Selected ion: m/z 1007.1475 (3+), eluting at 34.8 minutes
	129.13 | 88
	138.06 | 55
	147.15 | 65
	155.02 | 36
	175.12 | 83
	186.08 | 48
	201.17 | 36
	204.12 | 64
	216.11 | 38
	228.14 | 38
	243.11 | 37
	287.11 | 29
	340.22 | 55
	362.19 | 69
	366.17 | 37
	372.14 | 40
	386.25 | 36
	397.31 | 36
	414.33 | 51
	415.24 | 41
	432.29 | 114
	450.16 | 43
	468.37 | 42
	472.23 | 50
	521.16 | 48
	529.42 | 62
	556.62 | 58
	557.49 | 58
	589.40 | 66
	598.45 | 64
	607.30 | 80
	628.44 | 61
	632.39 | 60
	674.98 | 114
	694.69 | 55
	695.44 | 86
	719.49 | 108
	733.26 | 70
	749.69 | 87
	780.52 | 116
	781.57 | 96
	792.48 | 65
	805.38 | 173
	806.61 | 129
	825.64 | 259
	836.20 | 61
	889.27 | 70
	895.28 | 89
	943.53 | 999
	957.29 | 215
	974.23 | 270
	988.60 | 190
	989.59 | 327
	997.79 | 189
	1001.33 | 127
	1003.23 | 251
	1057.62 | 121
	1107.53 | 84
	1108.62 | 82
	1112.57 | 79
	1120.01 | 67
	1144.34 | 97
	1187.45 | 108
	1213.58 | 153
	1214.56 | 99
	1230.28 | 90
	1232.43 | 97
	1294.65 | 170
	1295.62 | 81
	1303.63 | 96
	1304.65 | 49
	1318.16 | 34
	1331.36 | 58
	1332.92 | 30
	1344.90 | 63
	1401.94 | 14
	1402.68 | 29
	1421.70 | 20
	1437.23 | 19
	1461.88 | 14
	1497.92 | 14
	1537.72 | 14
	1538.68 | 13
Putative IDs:
1. RHSSTGDSVGGATPATGSVSGESEPEATFLK, 90%
Theoretical neutral mass: 3018.4167 Da; Matched intensity: 21%; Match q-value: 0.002; Source protein: Capping protein-inhibiting regulator of actin dynamics (Cracd, Q5PR69); Location: 932-962; Taxon: Mus musculus; Observed mass: 3018.421 Da
Peak annotations:
147.15: y(1)
204.12: y(3)^2+
805.38: y(7)
1294.65: y(12)
1537.72: y(15)
989.59: y(20)^2+
468.37: b(4)
1112.57: b(12)
1213.58: b(13)
607.30: b(13)^2+
243.11: y(2)-NH3
450.16: b(4)-H2O
129.13: a(1) or y(1)-H2O
1001.33: precursor-H2O^3+
1214.56: b(13) isotope
1295.62: y(12) isotope
1538.68: y(15) isotope

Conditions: The biological material was derived from Mus musculus. Conditions of this sample: strain: TX1072 female embryonic stem cell line or derived clone; material: embryonic stem cell nuclear extract; extract: anti-FLAG immunoprecipitation, on-bead digest. The protein sample was treated with trypsin for digestion. Mass spectrometer Orbitrap Fusion, fragmentation HCD. Expect fragment mass errors of up to 0.5 m/z.